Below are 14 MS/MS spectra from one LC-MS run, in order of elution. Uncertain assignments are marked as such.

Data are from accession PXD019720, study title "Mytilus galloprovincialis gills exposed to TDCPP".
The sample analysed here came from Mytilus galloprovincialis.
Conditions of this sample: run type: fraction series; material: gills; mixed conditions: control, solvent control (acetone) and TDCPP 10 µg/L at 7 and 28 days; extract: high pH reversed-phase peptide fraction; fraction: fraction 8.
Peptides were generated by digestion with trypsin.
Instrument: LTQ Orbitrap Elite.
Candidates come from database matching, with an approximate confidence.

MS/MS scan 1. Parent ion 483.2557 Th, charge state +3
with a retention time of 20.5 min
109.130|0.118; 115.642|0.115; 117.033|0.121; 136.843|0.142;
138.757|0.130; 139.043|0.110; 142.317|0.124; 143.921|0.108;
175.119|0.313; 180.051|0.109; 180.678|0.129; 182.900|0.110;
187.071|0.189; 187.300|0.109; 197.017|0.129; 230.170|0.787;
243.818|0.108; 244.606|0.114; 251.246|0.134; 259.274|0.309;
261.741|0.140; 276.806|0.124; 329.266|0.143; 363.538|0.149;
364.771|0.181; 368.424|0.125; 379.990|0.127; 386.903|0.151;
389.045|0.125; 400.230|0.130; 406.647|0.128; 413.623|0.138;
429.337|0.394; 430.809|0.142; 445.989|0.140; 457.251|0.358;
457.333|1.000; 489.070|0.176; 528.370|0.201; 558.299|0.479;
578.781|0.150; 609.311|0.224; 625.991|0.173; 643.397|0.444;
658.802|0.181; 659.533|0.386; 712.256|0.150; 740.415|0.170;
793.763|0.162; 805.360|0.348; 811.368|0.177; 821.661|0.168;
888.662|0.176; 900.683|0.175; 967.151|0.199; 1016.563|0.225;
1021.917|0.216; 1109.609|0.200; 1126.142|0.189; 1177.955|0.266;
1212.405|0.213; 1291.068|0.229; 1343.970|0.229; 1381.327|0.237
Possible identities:
#1 K[TMT6plex]VADSC[Carbamidomethyl]TGPQR 95%
Fragment assignments:
175.119,y_1
230.170,whole tag
400.230,y_3
429.337,a_2
457.251,y_4
457.333,b_2
528.370,b_3
558.299,y_5
643.397,b_4
805.360,y_7

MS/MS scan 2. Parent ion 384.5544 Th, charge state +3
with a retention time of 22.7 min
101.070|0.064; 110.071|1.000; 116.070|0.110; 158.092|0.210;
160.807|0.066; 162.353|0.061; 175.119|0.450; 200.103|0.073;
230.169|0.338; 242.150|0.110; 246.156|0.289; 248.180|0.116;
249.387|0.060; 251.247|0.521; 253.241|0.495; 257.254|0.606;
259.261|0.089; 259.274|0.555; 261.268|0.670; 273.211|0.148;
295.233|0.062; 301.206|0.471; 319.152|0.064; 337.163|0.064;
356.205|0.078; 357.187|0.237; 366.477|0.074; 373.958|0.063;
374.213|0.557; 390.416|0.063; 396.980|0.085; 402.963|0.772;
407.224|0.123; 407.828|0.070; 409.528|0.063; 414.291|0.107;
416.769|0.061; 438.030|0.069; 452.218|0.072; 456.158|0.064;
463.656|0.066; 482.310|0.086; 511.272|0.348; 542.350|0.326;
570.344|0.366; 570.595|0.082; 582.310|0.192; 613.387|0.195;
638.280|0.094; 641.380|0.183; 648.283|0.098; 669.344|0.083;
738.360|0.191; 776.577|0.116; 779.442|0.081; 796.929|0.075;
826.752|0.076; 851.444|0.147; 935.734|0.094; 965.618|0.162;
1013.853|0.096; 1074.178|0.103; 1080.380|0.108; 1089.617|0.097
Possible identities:
#1 [TMT6plex]-ALS[Dehydrated]SAHQAR 80%
#2 [TMT6plex]-ALSS[Dehydrated]AHQAR 5%
The site of the modification is ambiguous.
Fragment assignments under the best match:
101.070,imm(Q)
110.071,imm(H)
158.092,y_1-17
175.119,y_1
230.169,whole tag
246.156,y_2
273.211,a_1
301.206,b_1
337.163,internal AHQ
356.205,y_3-18
357.187,y_3-17
374.213,y_3
414.291,b_2
511.272,y_4
542.350,a_4
570.344,b_4
582.310,y_5
613.387,a_5
641.380,b_5
669.344,y_6
738.360,y_7
851.444,y_8

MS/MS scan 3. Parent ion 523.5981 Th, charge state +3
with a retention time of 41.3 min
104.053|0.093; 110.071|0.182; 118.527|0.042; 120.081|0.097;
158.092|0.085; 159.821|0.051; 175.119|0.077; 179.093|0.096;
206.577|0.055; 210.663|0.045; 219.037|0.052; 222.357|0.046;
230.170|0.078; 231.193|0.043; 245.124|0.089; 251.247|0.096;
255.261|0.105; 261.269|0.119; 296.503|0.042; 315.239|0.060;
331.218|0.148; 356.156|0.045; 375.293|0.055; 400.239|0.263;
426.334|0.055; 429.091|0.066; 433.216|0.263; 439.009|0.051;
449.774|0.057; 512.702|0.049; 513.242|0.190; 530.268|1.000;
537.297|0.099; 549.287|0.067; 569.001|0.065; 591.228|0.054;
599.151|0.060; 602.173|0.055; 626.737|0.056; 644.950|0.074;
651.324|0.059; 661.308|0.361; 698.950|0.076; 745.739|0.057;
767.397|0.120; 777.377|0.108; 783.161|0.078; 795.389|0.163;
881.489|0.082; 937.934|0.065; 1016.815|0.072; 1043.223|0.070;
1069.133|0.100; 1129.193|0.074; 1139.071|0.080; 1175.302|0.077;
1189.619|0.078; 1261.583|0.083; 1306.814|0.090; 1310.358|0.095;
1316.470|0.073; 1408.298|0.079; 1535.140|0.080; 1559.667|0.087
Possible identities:
#1 [TMT6plex]-TS[Dehydrated]HGGGSIMPGGGSR 55%
#2 [TMT6plex]-TSHGGGS[Dehydrated]IMPGGGSR 30%
The site of the modification is ambiguous.
Fragment assignments under the best match:
104.053,imm(M)
110.071,imm(H)
158.092,y_1-17
175.119,y_1
230.170,whole tag
245.124,y_2-17
331.218,b_1
356.156,internal PGGGS
400.239,b_2
433.216,y_5
513.242,y_6-17
530.268,y_6
537.297,b_3
661.308,y_7
767.397,a_7
777.377,b_7-18
795.389,b_7

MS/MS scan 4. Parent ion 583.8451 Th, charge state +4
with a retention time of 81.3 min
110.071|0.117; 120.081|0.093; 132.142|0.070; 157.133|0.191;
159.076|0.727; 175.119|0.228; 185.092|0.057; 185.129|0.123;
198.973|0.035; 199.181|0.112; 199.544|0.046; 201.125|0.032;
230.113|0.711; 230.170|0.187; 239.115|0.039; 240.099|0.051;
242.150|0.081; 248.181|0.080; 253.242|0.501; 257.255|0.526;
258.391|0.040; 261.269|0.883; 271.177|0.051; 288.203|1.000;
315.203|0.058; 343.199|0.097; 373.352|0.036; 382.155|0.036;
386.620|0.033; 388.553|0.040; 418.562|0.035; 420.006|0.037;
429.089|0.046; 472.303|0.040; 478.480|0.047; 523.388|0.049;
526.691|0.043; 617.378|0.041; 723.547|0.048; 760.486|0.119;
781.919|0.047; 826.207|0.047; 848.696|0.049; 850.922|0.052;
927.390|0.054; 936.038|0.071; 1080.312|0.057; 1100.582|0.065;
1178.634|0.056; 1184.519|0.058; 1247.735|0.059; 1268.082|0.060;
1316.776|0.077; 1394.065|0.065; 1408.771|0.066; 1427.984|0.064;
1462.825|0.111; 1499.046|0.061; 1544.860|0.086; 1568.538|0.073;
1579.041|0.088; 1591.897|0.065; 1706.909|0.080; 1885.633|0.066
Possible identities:
#1 SAALIQQSTTVK[TMT6plex]DK[TMT6plex]DIR 90%
Fragment assignments:
159.076,b_2
175.119,y_1
230.113,b_3
230.170,whole tag
271.177,y_2-17
288.203,y_2
315.203,a_4
343.199,b_4
760.486,y_4

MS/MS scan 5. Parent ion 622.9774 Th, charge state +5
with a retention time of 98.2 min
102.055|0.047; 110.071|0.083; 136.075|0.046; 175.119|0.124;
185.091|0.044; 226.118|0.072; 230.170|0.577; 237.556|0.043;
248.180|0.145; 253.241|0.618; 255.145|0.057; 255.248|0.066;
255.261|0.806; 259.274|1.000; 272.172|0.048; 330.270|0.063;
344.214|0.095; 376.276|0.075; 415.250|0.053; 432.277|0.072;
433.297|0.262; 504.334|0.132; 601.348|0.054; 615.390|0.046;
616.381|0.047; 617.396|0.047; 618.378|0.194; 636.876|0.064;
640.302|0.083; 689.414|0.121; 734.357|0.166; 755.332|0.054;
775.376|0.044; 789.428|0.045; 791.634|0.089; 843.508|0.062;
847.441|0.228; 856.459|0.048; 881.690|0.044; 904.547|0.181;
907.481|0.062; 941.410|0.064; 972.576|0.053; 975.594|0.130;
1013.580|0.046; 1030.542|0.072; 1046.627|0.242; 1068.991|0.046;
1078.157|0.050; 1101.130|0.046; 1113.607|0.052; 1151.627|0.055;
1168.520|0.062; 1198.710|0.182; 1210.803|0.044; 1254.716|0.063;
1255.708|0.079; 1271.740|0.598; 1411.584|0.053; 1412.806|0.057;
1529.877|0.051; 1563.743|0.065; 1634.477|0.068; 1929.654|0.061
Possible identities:
#1 [TMT6plex]-NAK[TMT6plex]PSLEQVGK[TMT6plex]PQAAGAFK[TMT6plex]PR 99%
Fragment assignments:
102.055,imm(E)
175.119,y_1
230.170,whole tag
255.145,y_2-17
272.172,y_2
344.214,b_1
415.250,b_2
843.508,y_12^2
904.547,y_6
975.594,y_7
1046.627,y_8
1198.710,b_7
1254.716,y_10-17
1271.740,y_10

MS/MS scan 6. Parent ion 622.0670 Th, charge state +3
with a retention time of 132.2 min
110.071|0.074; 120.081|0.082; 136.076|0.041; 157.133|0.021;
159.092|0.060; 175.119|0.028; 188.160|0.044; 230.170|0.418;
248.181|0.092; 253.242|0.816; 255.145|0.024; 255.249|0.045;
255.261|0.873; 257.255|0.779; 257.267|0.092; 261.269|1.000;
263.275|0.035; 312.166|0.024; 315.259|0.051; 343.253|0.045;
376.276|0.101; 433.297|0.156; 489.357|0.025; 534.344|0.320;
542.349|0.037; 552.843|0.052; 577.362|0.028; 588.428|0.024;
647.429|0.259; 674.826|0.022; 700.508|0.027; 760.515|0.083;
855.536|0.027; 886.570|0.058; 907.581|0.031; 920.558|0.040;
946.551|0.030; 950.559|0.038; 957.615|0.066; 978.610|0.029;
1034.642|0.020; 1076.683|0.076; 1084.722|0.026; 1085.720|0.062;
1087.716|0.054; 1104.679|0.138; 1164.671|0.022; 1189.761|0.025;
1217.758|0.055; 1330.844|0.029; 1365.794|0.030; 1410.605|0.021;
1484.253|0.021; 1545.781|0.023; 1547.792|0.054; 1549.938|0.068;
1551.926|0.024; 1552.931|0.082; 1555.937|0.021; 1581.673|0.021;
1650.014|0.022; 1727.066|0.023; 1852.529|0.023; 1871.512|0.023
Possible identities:
#1 [TMT6plex]-IK[TMT6plex]GEAFILTGK[TMT6plex] 75%
Fragment assignments:
120.081,imm(F)
230.170,whole tag
315.259,a_1
343.253,b_1
376.276,y_1
433.297,y_2
534.344,y_3
552.843,b_6^2
647.429,y_4
700.508,b_2
760.515,y_5
886.570,b_4
907.581,y_6
957.615,b_5
978.610,y_7
1076.683,a_6
1104.679,b_6
1164.671,y_9
1189.761,a_7
1217.758,b_7
1330.844,b_8

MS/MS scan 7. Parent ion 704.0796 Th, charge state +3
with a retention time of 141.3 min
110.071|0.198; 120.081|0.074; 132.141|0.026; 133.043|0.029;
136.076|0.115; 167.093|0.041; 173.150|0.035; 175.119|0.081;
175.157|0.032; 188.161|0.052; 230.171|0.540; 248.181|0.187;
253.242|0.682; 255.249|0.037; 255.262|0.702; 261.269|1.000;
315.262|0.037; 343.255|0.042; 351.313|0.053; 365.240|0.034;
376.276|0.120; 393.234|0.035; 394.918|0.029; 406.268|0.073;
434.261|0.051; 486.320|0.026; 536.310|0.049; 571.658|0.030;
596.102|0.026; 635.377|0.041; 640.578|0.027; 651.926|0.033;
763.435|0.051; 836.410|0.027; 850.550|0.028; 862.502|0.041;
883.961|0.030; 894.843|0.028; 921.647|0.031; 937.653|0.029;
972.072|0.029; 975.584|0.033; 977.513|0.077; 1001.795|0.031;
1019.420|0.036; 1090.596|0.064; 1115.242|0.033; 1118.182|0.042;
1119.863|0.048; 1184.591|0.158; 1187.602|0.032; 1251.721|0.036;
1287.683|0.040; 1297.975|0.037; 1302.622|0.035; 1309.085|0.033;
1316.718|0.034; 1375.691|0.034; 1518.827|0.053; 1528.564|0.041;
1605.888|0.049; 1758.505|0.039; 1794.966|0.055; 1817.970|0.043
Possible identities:
#1 [TMT6plex]-GFPMK[TMT6plex]DLVQVC[Carbamidomethyl]K[TMT6plex] picked at isotope +1 90%
Fragment assignments:
120.081,imm(F)
133.043,imm(C(cam))
230.171,whole tag
376.276,y_1
406.268,a_2
434.261,b_2
536.310,y_2
635.377,y_3
763.435,y_4
862.502,y_5
975.584,y_6

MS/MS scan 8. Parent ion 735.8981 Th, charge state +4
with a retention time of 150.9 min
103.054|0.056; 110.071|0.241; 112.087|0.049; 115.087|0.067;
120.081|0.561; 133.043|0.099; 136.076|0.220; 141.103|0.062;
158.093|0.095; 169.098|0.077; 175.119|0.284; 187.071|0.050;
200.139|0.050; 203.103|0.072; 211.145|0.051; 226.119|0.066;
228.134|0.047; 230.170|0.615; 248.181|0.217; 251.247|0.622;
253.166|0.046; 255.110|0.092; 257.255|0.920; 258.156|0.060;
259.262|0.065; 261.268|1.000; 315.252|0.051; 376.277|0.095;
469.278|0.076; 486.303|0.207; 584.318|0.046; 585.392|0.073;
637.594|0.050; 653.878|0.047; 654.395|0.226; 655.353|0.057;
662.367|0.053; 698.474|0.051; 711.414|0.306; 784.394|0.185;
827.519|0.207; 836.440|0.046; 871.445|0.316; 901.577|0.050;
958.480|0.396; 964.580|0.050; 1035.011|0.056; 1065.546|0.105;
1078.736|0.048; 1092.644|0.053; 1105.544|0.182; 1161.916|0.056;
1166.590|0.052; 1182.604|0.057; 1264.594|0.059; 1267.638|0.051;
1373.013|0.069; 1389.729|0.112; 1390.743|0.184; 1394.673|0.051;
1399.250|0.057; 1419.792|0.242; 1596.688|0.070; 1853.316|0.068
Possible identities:
#1 NIK[TMT6plex]LEHQNVNLFGVFSC[Carbamidomethyl]GPAPLTR 99%
Fragment assignments:
110.071,imm(H)
112.087,imm(R-17)
120.081,imm(F)
133.043,imm(C(cam))
158.093,y_1-17
175.119,y_1
200.139,a_2
226.119,internal GPA
228.134,b_2
230.170,whole tag
258.156,y_2-18
469.278,y_4-17
486.303,y_4
585.392,b_3
654.395,y_6
698.474,b_4
711.414,y_7
827.519,b_5
871.445,y_8
958.480,y_9
964.580,b_6
1092.644,b_7
1105.544,y_10
1419.792,b_10

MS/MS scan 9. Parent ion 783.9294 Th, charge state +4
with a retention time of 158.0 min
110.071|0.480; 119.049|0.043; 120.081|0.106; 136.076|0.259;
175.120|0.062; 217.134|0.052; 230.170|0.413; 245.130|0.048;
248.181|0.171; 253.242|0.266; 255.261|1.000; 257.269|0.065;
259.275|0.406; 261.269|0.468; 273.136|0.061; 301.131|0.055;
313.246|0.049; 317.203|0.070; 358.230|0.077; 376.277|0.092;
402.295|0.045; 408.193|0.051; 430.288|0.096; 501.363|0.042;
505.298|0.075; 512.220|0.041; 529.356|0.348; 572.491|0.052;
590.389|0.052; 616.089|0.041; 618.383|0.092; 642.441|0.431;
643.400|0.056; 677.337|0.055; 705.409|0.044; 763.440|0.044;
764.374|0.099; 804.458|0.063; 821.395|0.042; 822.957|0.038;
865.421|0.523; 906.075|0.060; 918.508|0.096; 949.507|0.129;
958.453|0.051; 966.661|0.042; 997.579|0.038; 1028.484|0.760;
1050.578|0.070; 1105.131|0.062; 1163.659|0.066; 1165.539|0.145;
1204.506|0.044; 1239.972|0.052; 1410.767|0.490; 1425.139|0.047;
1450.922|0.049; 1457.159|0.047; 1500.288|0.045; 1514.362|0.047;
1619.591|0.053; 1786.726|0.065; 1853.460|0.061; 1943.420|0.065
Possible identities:
#1 [TMT6plex]-SIVLPTSK[TMT6plex]PFYLYHYTSTLC[Carbamidomethyl]QR 90%
Fragment assignments:
110.071,imm(H)
120.081,imm(F)
136.076,imm(Y)
175.120,y_1
230.170,whole tag
317.203,b_1
402.295,a_2
408.193,internal PFY
430.288,b_2
501.363,a_3
529.356,b_3
642.441,b_4
643.400,internal PTSK[TMT6plex]
677.337,y_5
764.374,y_6
821.395,internal PFYLYH
865.421,y_7
1028.484,y_8
1165.539,y_9

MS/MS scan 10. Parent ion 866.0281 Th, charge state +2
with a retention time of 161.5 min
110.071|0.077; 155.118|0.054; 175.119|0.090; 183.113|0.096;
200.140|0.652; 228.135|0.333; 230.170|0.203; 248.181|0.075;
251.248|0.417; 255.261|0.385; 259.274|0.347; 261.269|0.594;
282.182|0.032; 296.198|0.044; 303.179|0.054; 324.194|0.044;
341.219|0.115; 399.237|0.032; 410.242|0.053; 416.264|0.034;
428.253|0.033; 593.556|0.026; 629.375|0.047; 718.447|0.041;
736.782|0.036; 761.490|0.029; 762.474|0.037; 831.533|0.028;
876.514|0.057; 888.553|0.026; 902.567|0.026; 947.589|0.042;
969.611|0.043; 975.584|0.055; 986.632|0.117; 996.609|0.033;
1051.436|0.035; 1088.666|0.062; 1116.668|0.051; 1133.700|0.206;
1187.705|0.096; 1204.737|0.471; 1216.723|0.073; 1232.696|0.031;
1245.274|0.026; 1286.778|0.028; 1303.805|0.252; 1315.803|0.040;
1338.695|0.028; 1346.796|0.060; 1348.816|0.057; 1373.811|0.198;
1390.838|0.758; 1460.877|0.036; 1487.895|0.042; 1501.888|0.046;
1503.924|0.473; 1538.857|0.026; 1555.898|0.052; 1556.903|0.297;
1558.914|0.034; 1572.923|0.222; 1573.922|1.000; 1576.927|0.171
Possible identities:
#1 NLLSVAFK[TMT6plex]NVIGAR 99%
Fragment assignments:
175.119,y_1
200.140,a_2
228.135,b_2
230.170,whole tag
303.179,y_3
324.194,b_3-17
341.219,b_3
399.237,y_4-17
410.242,b_4-18
416.264,y_4
428.253,b_4
629.375,y_6
718.447,internal FK[TMT6plex]NV
969.611,y_7-17
986.632,y_7
1116.668,y_8-17
1133.700,y_8
1187.705,y_9-17
1204.737,y_9
1216.723,b_9
1286.778,y_10-17
1303.805,y_10
1315.803,b_10
1373.811,y_11-17
1390.838,y_11
1503.924,y_12

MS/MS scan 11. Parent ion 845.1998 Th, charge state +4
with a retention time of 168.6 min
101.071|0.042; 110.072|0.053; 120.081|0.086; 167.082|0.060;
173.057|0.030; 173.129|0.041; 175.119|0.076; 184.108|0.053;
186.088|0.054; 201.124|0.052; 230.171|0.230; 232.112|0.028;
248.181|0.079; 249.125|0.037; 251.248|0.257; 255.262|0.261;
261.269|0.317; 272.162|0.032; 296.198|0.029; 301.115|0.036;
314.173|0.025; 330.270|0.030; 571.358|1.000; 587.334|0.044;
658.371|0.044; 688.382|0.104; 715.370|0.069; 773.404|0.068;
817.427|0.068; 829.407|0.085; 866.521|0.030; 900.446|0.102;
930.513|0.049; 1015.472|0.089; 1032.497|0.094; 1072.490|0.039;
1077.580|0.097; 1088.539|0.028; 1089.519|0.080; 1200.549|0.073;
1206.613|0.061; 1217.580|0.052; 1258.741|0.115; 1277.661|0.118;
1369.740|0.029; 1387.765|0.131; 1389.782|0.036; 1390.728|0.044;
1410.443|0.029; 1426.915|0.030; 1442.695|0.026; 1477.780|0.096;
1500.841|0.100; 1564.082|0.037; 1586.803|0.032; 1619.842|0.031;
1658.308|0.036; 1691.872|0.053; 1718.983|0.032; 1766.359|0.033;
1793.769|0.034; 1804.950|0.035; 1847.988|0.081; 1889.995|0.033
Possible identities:
#1 QMDK[TMT6plex]NADGQLSLAEFIEGAK[TMT6plex]SDPSIVR 90%
Fragment assignments:
101.071,a_1
120.081,imm(F)
173.057,internal DG
173.129,internal LS-28
175.119,y_1
186.088,internal NA
201.124,internal LS
230.171,whole tag
232.112,a_2
272.162,internal SLA
301.115,internal NAD
314.173,internal LAE
571.358,y_5
587.334,internal DK[TMT6plex]N
658.371,internal DK[TMT6plex]NA
715.370,b_4-17
773.404,y_7
829.407,b_5-17
900.446,b_6-17
1015.472,b_7-17
1032.497,b_7
1072.490,b_8-17
1089.519,b_8
1200.549,b_9-17
1217.580,b_9
1258.741,y_10
1369.740,y_11-18
1387.765,y_11
1500.841,y_12
1847.988,y_15

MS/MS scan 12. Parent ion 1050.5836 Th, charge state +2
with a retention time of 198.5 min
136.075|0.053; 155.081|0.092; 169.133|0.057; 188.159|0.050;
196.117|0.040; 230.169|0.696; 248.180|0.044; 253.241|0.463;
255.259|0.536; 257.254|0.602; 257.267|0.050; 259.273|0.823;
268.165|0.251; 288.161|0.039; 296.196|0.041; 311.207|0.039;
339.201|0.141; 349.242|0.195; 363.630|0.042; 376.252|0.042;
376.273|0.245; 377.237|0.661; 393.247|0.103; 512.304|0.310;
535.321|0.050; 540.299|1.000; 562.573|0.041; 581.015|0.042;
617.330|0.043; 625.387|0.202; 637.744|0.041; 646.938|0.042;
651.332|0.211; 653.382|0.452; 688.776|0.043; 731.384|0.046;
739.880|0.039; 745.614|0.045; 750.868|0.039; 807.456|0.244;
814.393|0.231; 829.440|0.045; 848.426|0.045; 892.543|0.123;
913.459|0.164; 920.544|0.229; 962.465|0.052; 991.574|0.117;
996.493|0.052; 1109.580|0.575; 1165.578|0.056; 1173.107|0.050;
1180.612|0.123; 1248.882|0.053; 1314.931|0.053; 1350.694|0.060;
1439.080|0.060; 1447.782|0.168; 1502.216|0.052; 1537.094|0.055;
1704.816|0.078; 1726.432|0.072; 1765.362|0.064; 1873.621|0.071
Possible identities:
#1 [TMT6plex]-FYLPGLAPVVYC[Carbamidomethyl]DK[TMT6plex] 99%
Fragment assignments:
136.075,imm(Y)
155.081,internal PG
230.169,whole tag
268.165,internal LPG
296.196,internal PVV
339.201,internal PGLA
349.242,a_1
376.273,y_1
377.237,b_1
512.304,a_2
535.321,internal PGLAPV
540.299,b_2
625.387,a_3
651.332,y_3
653.382,b_3
807.456,b_5
814.393,y_4
892.543,a_6
913.459,y_5
920.544,b_6
991.574,b_7
1109.580,y_7
1180.612,y_8
1447.782,y_11

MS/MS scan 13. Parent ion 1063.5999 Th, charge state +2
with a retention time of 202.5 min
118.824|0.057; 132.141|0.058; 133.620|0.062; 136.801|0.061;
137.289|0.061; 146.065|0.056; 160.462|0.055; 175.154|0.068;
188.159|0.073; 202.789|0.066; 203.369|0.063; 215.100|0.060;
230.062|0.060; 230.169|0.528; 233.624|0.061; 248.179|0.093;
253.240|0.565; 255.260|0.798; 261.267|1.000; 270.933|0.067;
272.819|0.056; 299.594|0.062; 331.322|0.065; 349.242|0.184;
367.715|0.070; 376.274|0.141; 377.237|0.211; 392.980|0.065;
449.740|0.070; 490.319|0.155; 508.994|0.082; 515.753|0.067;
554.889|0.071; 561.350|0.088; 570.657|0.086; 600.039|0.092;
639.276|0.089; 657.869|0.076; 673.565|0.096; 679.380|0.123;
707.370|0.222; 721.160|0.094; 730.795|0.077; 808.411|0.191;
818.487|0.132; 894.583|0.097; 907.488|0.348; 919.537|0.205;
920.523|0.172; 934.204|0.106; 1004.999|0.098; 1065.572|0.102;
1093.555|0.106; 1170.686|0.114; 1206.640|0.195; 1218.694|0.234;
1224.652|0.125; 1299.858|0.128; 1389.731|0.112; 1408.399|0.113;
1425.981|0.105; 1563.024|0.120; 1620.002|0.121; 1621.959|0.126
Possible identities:
#1 [TMT6plex]-FLGC[Carbamidomethyl]TVWLTGLSGAGK[TMT6plex] picked at isotope +1 99%
Fragment assignments:
230.169,whole tag
349.242,a_1
376.274,y_1
377.237,b_1
490.319,b_2
561.350,y_4
707.370,b_4
808.411,b_5
818.487,y_7
907.488,b_6
919.537,y_8
1065.572,a_7
1093.555,b_7
1206.640,b_8
1218.694,y_10

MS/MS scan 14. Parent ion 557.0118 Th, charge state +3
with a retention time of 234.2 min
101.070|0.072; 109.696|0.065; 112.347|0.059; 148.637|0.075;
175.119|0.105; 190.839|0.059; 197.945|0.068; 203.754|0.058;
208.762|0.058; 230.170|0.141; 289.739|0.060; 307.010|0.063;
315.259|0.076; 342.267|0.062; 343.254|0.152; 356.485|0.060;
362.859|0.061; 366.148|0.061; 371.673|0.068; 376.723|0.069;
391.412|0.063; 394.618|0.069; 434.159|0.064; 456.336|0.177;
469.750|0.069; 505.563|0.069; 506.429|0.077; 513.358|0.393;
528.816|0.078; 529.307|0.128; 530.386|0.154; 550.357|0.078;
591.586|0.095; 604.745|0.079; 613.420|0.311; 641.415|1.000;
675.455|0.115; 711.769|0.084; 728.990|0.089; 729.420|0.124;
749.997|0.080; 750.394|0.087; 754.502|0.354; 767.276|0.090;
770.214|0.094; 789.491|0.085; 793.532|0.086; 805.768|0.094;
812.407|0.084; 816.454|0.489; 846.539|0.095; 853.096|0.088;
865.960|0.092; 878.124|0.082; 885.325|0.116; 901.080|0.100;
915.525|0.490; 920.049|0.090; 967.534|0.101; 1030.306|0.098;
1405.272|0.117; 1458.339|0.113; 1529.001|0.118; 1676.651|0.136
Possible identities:
#1 [TMT6plex]-LIGQIVSSITAS[Dehydrated]LR 60%
#2 [TMT6plex]-LIGQIVSSIT[Dehydrated]ASLR 25%
The site of the modification is ambiguous.
Fragment assignments under the best match:
101.070,imm(Q)
175.119,y_1
230.170,whole tag
315.259,a_1
343.254,b_1
456.336,b_2
513.358,b_3
529.307,y_5
613.420,a_4
641.415,b_4
729.420,y_7
754.502,b_5
816.454,y_8
915.525,y_9